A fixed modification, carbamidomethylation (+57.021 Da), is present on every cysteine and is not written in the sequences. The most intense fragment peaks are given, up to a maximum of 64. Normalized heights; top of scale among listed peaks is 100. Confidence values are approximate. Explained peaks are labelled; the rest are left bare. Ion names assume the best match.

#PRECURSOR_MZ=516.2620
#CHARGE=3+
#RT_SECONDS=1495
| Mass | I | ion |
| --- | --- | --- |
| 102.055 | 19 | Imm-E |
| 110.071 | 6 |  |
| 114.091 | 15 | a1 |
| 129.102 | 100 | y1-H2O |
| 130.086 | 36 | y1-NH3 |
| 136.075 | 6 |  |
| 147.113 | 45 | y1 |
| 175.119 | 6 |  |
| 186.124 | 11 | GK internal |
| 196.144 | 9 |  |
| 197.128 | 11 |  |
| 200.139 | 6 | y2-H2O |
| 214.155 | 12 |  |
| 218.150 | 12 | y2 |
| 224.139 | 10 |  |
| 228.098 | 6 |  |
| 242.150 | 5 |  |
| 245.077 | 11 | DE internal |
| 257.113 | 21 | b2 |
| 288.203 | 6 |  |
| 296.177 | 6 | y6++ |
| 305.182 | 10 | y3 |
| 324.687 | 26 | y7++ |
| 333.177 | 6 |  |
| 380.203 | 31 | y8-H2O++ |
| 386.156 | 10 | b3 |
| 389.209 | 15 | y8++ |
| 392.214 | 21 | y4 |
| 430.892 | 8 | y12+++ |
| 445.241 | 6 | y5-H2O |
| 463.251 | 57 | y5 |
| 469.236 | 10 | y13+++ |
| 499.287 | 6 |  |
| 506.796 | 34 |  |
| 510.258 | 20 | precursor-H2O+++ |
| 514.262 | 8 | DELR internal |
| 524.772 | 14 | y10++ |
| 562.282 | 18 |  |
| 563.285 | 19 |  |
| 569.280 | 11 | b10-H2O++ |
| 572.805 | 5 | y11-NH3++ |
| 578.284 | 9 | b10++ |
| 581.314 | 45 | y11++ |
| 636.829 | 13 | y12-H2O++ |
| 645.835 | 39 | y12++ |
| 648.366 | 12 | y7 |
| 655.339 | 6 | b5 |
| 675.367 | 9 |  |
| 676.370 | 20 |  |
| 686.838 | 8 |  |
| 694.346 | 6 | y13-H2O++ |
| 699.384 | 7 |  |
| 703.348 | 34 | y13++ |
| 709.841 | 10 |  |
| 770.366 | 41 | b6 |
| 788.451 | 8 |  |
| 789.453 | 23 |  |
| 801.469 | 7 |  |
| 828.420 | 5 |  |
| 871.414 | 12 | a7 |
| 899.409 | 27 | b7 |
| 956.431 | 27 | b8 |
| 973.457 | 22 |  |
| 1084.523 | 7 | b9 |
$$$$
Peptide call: (fo)-LDELRDEGKASSAK, fairly high, 85%
Share of listed intensity explained: 75%; Cleavages seen: 13 of 13; Taxon: Homo sapiens; Measured neutral mass: 1545.764 Da

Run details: The sample originates from Homo sapiens. Conditions of this sample: material: right atrium biopsy; clinical group: mitral valve regurgitation; fraction: 8. enzyme=trypsin. MS/MS on Q Exactive, fragmentation by HCD.